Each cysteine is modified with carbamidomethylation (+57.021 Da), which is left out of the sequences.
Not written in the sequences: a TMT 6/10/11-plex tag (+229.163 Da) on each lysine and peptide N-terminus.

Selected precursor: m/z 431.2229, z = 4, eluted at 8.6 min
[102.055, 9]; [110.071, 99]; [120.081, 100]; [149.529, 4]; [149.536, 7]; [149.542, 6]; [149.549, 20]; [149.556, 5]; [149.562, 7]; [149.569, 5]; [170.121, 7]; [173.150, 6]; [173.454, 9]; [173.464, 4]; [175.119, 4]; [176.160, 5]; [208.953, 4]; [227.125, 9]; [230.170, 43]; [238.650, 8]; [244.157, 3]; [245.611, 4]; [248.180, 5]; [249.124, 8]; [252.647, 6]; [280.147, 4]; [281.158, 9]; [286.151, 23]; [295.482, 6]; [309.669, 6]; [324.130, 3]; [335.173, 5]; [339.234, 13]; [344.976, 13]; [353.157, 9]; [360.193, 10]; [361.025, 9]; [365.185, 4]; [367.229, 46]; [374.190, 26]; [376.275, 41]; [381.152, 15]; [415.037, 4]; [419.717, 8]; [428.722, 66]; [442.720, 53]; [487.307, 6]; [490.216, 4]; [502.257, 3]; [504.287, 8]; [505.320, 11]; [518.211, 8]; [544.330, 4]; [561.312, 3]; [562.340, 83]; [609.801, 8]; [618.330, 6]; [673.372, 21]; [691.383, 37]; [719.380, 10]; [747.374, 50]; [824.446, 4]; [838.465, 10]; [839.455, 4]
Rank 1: HHGGEHFEGEK (prob. 99%)
Elemental formula: C70[13C]8H114N20[15N]2O22; Calculated monoisotopic mass: 1720.8687 Da; Precursor error: -3.6 ppm; Bonds covered: 10 of 10; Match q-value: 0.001; Protein match: Carboxypeptidase B (CPB1, P15086); Location: 16-26; Measured neutral mass: 1720.862 Da; Specificity: one end was not made by the enzyme; Order not fixed by the main ion series: none
Peak annotations: 102.055 [E immonium]; 110.071 [H immonium]; 120.081 [F immonium]; 230.170 [tag ion]; 244.157 [y2-H2O++]; 252.647 [b2++]; 281.158 [b3++]; 295.482 [b6+++]; 309.669 [b4++]; 324.130 [internal GEH]; 339.234 [a1]; 365.185 [b5-H2O++]; 367.229 [b1]; 374.190 [b5++]; 376.275 [y1]; 381.152 [internal HGGE]; 442.720 [b6++]; 487.307 [y2-H2O]; 504.287 [b2]; 505.320 [y2]; 544.330 [y3-H2O]; 561.312 [b3]; 562.340 [y3]; 609.801 [y9++]; 618.330 [b4]; 673.372 [y4-H2O]; 691.383 [y4]; 719.380 [a5]; 747.374 [b5]

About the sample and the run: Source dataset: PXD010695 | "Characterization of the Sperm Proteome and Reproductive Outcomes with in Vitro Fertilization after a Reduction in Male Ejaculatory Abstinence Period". The analysed material came from Homo sapiens. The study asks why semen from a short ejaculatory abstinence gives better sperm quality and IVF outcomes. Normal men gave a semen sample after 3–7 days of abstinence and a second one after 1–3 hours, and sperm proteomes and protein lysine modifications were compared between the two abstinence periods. Cleavage enzyme: trypsin. MS2 spectra: HCD, acquired on Orbitrap Fusion.